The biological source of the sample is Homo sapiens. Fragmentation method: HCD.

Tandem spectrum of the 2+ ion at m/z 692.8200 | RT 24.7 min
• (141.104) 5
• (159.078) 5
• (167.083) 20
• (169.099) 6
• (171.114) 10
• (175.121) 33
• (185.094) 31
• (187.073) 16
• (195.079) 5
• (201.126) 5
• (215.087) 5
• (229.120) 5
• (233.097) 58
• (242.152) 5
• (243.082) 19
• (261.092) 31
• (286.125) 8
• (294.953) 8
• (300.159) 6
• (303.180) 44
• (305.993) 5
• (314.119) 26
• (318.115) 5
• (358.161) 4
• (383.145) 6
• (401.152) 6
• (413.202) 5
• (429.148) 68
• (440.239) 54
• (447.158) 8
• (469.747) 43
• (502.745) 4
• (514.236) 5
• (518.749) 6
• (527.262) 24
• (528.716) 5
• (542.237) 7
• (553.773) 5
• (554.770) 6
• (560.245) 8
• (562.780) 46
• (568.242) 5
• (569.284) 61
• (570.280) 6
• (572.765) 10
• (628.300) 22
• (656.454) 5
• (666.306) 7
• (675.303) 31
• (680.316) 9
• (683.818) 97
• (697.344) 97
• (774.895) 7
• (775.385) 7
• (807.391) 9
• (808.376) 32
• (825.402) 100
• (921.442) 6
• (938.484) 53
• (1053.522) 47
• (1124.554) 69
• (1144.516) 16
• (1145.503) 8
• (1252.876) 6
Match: EMADLQQEHQR
Probability: 99%
Formula: C55H89N19O21S
Backbone bonds with an ion: 10 of 10
Organism: Homo sapiens
Ion assignments: 159.078 (internal AD-CO), 175.121 (y1), 187.073 (internal AD), 201.126 (internal DL-CO), 229.120 (internal DL), 233.097 (a2), 242.152 (internal LQ), 243.082 (b2-H2O), 261.092 (b2), 300.159 (internal ADL), 303.180 (y2), 314.119 (b3-H2O), 318.115 (internal MAD), 413.202 (y6²⁺), 429.148 (b4-H2O), 440.239 (y3), 447.158 (b4), 469.747 (y7²⁺), 518.749 (y8-NH3²⁺), 527.262 (y8²⁺), 542.237 (b5-H2O), 553.773 (y9-H2O²⁺), 560.245 (b5), 562.780 (y9²⁺), 569.284 (y4), 628.300 (y10²⁺), 680.316 (y5-NH3), 683.818 (precursor-H2O²⁺), 697.344 (y5), 807.391 (y6-H2O), 808.376 (y6-NH3), 825.402 (y6), 938.484 (y7), 1053.522 (y8), 1124.554 (y9)